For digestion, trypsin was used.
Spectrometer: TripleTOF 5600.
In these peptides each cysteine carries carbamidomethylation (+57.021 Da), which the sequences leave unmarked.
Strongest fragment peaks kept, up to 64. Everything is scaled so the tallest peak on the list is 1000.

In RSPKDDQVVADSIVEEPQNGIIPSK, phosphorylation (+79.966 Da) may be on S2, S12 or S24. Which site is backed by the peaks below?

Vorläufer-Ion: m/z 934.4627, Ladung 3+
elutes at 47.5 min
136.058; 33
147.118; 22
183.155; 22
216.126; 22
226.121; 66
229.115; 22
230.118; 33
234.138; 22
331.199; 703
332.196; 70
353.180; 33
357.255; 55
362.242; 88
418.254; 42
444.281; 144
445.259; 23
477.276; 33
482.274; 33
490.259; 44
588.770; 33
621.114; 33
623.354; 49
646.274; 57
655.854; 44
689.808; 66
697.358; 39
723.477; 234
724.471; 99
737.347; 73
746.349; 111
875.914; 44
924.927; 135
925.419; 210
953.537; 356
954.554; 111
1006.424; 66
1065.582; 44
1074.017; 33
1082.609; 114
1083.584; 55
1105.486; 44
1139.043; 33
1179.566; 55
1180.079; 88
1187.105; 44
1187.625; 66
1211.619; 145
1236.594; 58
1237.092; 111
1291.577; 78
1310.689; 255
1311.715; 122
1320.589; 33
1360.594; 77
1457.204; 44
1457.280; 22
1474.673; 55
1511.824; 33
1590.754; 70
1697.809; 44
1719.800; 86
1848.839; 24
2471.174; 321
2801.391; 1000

Modification at S2 explains b8 at 1006.424, b9 at 1105.486 and b11 at 1291.577; modification at S12 does not. What is seen for y3 at 331.199, y9 at 953.537 and b22 at 2471.174 fits S2 and does not fit S24. So it is S2: RS(ph)PKDDQVVADSIVEEPQNGIIPSK.

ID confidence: 99%
Fragment matches: 331.20 -> y3 +PSK, 444.28 -> y4 +I, 953.54 -> y9, 477.28 -> y9(2+), 1211.62 -> y11 +EE, 1310.69 -> y12 +V, 655.85 -> y12(2+), 1006.42 -> b8, 1105.49 -> b9 +V, 588.77 -> b10(2+) +A, 1291.58 -> b11 +D, 689.81 -> b12(2+) +S, 746.35 -> b13(2+) +I, 1590.75 -> b14 +V, 1719.80 -> b15 +E, 1848.84 -> b16 +E, 924.93 -> b16(2+), 1179.57 -> b21(2+), 2471.17 -> b22 +I, 646.27 -> b5-18, 1360.59 -> b12-18, 1474.67 -> b13-17, 697.36 -> b13-98(2+), 737.35 -> b13-18(2+), 1074.02 -> b20-98(2+), 1187.11 -> b22-98(2+), 2801.39 -> precursor, 226.12 -> internal PQ, 623.35 -> internal PQNGII